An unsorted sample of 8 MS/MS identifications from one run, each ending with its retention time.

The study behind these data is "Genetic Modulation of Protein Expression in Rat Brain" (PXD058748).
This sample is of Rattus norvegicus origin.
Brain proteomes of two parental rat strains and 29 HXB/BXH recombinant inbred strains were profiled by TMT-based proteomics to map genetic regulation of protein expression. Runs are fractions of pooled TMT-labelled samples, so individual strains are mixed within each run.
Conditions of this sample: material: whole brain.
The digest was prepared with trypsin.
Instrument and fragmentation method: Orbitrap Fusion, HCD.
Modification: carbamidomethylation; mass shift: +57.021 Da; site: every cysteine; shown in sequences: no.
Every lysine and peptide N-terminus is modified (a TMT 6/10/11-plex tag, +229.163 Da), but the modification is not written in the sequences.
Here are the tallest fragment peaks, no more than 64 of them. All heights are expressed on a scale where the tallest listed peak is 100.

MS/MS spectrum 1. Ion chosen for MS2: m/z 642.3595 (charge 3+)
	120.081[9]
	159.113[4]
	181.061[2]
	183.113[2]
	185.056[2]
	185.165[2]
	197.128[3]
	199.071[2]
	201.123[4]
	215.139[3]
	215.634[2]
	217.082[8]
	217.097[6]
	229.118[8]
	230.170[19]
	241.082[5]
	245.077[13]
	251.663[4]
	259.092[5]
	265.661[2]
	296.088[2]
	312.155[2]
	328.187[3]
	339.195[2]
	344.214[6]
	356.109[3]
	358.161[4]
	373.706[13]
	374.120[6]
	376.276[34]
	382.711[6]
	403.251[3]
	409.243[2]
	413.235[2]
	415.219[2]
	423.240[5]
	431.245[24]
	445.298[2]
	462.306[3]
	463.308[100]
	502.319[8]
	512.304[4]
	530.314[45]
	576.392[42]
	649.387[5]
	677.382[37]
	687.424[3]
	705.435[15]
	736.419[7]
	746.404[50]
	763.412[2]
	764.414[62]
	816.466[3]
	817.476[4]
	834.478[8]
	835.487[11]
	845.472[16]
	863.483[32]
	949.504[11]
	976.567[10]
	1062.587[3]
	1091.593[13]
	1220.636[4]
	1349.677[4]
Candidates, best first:
  NSVFSVLDEEISK (prob. 99%)
Annotation: 120.08 [imm F] | 183.11 [internal-IS-H2O] | 201.12 [internal-IS] | 217.08 [internal-DE-CO] | 229.12 [internal-LD] | 230.17 [whole tag] | 241.08 [internal-EE-H2O] | 245.08 [internal-DE] | 259.09 [internal-EE] | 328.19 [internal-VLD] | 344.21 [b1] | 356.11 [internal-DEE-H2O] | 358.16 [internal-LDE] | 374.12 [internal-DEE] | 376.28 [y1] | 403.25 [a2] | 413.24 [b2-H2O] | 415.22 [internal-SVLD] | 431.25 [b2] | 445.30 [y2-H2O] | 463.31 [y2] | 502.32 [a3] | 512.30 [b3-H2O] | 530.31 [b3] | 576.39 [y3] | 649.39 [a4] | 677.38 [b4] | 687.42 [y4-H2O] | 705.44 [y4] | 736.42 [a5] | 746.40 [b5-H2O] | 764.41 [b5] | 816.47 [y5-H2O] | 834.48 [y5] | 835.49 [a6] | 845.47 [b6-H2O] | 863.48 [b6] | 949.50 [y6] | 976.57 [b7] | 1062.59 [y7] | 1091.59 [b8] | 1220.64 [b9] | 1349.68 [b10]
Retention time: 56.0 min

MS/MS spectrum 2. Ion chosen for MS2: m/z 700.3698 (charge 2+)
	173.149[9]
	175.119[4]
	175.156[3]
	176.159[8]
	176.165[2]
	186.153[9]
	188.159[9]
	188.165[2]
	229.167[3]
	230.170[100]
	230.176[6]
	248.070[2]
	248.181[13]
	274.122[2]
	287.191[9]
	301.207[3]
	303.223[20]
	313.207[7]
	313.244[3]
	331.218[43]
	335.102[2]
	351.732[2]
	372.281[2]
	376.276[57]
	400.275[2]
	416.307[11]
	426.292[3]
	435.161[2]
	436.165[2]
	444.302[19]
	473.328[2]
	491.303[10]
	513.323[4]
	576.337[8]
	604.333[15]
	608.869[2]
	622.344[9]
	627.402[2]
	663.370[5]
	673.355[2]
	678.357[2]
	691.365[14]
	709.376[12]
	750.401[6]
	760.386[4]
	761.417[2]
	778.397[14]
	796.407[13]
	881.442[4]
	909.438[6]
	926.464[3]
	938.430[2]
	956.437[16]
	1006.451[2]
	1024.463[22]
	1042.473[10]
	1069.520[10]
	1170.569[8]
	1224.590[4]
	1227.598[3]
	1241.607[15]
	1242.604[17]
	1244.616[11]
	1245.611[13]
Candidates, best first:
  TICSSMDK (prob. 99%)
Annotation: 230.17 [whole tag] | 248.07 [internal-CS] | 274.12 [internal-IC] | 303.22 [a1] | 331.22 [b1] | 335.10 [internal-CSS] | 376.28 [y1] | 416.31 [a2] | 426.29 [b2-H2O] | 444.30 [b2] | 491.30 [y2] | 576.34 [a3] | 604.33 [b3] | 622.34 [y3] | 663.37 [a4] | 673.36 [b4-H2O] | 691.37 [b4] | 709.38 [y4] | 750.40 [a5] | 760.39 [b5-H2O] | 778.40 [b5] | 796.41 [y5] | 881.44 [a6] | 909.44 [b6] | 938.43 [y6-H2O] | 956.44 [y6] | 1006.45 [b7-H2O] | 1024.46 [b7] | 1069.52 [y7]
Retention time: 23.1 min

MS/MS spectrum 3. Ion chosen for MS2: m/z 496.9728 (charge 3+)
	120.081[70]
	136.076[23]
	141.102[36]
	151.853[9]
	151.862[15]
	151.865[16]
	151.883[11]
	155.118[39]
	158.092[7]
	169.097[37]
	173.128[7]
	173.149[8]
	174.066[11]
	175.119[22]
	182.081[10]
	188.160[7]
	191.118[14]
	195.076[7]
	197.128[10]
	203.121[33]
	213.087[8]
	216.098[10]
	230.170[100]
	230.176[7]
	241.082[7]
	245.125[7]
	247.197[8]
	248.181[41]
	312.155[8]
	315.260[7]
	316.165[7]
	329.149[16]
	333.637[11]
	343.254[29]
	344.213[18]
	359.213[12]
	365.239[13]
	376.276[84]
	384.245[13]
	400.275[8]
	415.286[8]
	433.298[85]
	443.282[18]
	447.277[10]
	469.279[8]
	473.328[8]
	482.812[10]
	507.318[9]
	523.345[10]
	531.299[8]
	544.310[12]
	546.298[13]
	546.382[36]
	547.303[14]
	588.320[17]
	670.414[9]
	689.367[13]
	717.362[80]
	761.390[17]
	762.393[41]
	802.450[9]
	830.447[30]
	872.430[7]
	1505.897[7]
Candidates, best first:
  ETAGELLLGK (prob. 99%)
Annotation: 230.17 [whole tag] | 359.21 [b1] | 376.28 [y1] | 415.29 [y2-H2O] | 433.30 [y2] | 531.30 [b3] | 546.38 [y3] | 588.32 [b4] | 689.37 [a5] | 717.36 [b5] | 802.45 [a6] | 830.45 [b6]
Retention time: 41.0 min

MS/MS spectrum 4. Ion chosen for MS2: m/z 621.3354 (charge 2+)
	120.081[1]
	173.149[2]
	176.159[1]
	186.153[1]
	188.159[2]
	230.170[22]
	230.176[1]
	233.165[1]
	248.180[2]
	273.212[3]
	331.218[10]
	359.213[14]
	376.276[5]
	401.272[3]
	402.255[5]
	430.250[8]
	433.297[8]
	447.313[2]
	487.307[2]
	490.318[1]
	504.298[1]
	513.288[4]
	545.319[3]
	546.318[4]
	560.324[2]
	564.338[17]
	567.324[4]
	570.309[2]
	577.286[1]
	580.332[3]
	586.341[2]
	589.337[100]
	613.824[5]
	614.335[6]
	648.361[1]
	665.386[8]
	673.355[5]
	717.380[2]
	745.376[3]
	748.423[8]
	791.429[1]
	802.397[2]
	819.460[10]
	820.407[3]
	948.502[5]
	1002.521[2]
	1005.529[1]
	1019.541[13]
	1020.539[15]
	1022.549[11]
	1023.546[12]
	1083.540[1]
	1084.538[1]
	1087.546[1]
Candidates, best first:
  EAM[+15.9949]TMGK (prob. 99%)
Annotation: 230.17 [whole tag] | 331.22 [a1] | 359.21 [b1] | 376.28 [y1] | 402.26 [a2] | 430.25 [b2] | 433.30 [y2] | 513.29 [b3-CH4SO] | 564.34 [y3] | 577.29 [b3] | 589.34 [p-CH4SO++] | 614.34 [b4-CH4SO] | 648.36 [y4-NH3] | 665.39 [y4] | 745.38 [b5-CH4SO] | 748.42 [y5-CH4SO] | 802.40 [b6-CH4SO] | 819.46 [y6-CH4SO]
Retention time: 15.3 min

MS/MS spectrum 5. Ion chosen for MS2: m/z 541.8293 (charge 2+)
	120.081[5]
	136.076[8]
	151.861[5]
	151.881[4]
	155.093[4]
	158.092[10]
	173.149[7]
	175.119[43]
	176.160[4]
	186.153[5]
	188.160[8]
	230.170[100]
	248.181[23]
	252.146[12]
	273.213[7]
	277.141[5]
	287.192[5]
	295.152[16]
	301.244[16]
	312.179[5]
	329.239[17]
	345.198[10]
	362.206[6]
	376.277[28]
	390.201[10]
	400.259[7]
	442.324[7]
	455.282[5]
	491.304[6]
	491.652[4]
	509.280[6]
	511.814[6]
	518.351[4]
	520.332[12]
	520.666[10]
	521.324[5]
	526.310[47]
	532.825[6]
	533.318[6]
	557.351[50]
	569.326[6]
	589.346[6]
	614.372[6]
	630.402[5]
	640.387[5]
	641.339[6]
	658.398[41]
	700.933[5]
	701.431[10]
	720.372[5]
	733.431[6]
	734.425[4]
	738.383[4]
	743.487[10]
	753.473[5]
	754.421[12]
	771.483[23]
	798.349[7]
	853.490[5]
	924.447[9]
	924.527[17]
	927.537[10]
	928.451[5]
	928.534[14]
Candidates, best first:
  VIDTLHR (prob. 99%)
Annotation: 158.09 [y1-NH3] | 175.12 [y1] | 230.17 [whole tag] | 295.15 [y2-NH3] | 301.24 [a1] | 312.18 [y2] | 329.24 [b1] | 442.32 [b2] | 509.28 [y4-NH3] | 526.31 [y4] | 532.83 [p-H2O++] | 533.32 [p-NH3++] | 557.35 [b3] | 630.40 [a4] | 640.39 [b4-H2O] | 641.34 [y5] | 658.40 [b4] | 743.49 [a5] | 753.47 [b5-H2O] | 754.42 [y6] | 771.48 [b5]
Retention time: 18.6 min

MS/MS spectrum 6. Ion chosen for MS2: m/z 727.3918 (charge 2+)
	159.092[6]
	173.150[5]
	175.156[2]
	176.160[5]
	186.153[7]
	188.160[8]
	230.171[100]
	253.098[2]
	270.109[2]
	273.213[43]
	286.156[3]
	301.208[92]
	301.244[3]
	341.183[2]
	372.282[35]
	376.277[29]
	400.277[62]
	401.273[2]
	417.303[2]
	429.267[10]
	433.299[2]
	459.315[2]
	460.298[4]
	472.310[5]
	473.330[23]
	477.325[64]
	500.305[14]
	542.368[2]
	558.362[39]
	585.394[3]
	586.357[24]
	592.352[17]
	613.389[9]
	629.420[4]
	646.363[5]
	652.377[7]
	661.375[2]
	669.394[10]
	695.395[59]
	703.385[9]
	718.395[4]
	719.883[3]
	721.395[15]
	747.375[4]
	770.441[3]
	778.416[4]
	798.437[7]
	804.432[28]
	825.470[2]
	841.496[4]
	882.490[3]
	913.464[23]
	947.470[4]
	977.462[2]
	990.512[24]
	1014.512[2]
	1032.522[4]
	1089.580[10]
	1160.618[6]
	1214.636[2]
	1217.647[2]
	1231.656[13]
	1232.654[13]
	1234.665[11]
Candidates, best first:
  AVWM[+15.9949]EDTK (prob. 99%)
Annotation: 159.09 [imm W] | 230.17 [whole tag] | 273.21 [a1] | 286.16 [internal-VW] | 301.21 [b1] | 372.28 [a2] | 376.28 [y1] | 400.28 [b2] | 459.32 [y2-H2O] | 460.30 [y2-NH3] | 477.33 [y2] | 558.36 [a3] | 586.36 [b3] | 592.35 [y3] | 669.39 [b4-CH4SO] | 695.40 [p-CH4SO++] | 703.39 [y4-H2O] | 718.40 [p-H2O++] | 721.40 [y4] | 798.44 [b5-CH4SO] | 804.43 [y5-CH4SO] | 913.46 [b6-CH4SO] | 977.46 [b6] | 990.51 [y6-CH4SO] | 1014.51 [b7-CH4SO] | 1089.58 [y7-CH4SO]
Retention time: 27.0 min

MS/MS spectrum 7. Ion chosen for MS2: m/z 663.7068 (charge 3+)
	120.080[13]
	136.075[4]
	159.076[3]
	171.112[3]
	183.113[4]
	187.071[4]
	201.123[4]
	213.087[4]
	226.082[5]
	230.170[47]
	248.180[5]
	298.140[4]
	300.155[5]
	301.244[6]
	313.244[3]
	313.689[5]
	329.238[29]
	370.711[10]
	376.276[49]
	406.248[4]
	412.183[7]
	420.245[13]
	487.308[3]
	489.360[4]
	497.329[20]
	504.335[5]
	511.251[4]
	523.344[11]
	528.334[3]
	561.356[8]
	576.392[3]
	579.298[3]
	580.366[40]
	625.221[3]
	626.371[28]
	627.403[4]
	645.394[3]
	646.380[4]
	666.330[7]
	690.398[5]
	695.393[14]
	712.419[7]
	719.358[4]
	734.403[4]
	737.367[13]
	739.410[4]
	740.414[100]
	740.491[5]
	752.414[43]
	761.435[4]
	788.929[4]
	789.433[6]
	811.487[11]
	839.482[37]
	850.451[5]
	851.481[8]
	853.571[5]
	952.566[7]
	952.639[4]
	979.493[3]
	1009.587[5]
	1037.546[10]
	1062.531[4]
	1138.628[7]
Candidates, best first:
  VPAENVLGEVGDGFK (prob. 99%)
Annotation: 120.08 [imm F] | 159.08 [internal-GE-CO] | 171.11 [internal-LG] | 187.07 [internal-GE] | 230.17 [whole tag] | 298.14 [internal-PAE] | 300.16 [internal-LGE] | 301.24 [a1] | 329.24 [b1] | 376.28 [y1] | 412.18 [internal-PAEN] | 497.33 [b3] | 511.25 [internal-PAENV] | 523.34 [y2] | 580.37 [y3] | 626.37 [b4] | 695.39 [y4] | 712.42 [a5] | 734.40 [y5-H2O] | 740.41 [b5] | 752.41 [y5] | 811.49 [a6] | 839.48 [b6] | 851.48 [y6] | 952.57 [b7] | 1009.59 [b8] | 1037.55 [y8] | 1138.63 [b9]
Retention time: 50.0 min

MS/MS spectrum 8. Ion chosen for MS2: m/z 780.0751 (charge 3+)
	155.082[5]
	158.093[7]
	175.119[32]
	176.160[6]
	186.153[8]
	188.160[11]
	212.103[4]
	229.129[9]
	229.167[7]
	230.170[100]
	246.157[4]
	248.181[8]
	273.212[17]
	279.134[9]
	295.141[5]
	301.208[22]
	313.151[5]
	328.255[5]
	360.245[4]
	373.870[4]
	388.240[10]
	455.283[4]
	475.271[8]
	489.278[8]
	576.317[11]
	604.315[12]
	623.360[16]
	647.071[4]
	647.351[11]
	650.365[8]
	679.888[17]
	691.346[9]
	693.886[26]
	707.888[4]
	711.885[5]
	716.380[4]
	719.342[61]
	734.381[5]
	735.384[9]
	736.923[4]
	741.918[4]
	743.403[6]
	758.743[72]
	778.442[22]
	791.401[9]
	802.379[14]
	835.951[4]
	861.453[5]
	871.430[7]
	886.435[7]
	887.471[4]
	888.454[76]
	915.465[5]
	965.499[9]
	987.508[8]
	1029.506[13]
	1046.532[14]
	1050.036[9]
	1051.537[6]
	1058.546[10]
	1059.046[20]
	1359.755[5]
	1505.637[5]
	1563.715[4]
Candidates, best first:
  ASSEDM[+15.9949]LNKPGSASSGVAR (prob. 99%)
Annotation: 155.08 [internal-PG] | 158.09 [y1-NH3] | 175.12 [y1] | 229.13 [y2-NH3] | 230.17 [whole tag] | 246.16 [y2] | 273.21 [a1] | 301.21 [b1] | 313.15 [internal-PGSA] | 360.25 [a2] | 388.24 [b2] | 475.27 [b3] | 489.28 [y5] | 576.32 [y6] | 604.32 [b4] | 623.36 [y11++] | 647.35 [y7] | 691.35 [a5] | 719.34 [b5] | 734.38 [y8] | 736.92 [y13++] | 758.74 [p-CH4SO+++] | 791.40 [y9] | 802.38 [b6-CH4SO] | 871.43 [y10-NH3] | 888.45 [y10] | 915.47 [b7-CH4SO] | 1029.51 [b8-CH4SO] | 1359.76 [y12]
Retention time: 18.8 min